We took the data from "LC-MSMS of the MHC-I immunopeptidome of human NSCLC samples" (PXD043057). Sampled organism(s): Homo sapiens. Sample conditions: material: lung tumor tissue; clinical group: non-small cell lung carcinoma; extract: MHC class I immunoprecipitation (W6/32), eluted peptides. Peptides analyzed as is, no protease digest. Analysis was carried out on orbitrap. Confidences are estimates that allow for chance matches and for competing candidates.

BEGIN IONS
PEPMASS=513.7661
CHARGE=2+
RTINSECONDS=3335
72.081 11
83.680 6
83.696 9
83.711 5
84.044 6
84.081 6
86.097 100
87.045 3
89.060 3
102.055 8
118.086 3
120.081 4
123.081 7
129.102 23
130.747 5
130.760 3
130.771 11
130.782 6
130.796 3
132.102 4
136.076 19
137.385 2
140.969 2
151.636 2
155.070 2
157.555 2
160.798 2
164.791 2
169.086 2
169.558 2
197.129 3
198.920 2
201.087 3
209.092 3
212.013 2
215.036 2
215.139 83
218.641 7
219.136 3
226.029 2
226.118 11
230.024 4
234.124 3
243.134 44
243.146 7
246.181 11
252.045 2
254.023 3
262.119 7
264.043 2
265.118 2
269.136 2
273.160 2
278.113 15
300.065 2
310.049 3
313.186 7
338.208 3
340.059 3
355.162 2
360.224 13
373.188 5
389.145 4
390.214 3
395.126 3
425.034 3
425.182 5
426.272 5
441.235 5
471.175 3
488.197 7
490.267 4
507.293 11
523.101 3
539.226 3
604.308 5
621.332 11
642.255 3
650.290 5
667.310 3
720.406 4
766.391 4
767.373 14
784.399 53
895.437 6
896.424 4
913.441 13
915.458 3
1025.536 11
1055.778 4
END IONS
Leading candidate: LEYNFNKV [firm]
Formula: C48H71N11O14
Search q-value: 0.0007
Protein match: Homeodomain-only protein (HOPX, Q9BPY8)
Protein's organism: Homo sapiens
Residues whose order the peaks leave open: none
What each peak is: 86.097 [imm(L/I)] | 215.139 [a2+] | 784.399 [y6+] | 243.134 [b2+] | 136.076 [imm(Y)] | 278.113 [internal YN] | 767.373 [y6-NH3+] | 360.224 [y3+] | 913.441 [y7+] | 507.293 [y4+] | 621.332 [y5+] | 72.081 [imm(V)] | 246.181 [y2+] | 102.055 [imm(E)] | 262.119 [internal NF] | 243.146 [internal NK] | 84.081 [imm(K-NH3)] | 895.437 [y7-H2O+] | 84.044 [imm(E-H2O)] | 604.308 [y5-NH3+] | 425.182 [internal YNF] | 490.267 [y4-NH3+] | 896.424 [y7-NH3+] | 120.081 [imm(F)] | 539.226 [internal YNFN] | 118.086 [y1+] | 667.310 [b5+] | 390.214 [internal FNK] | 234.124 [internal NF-CO]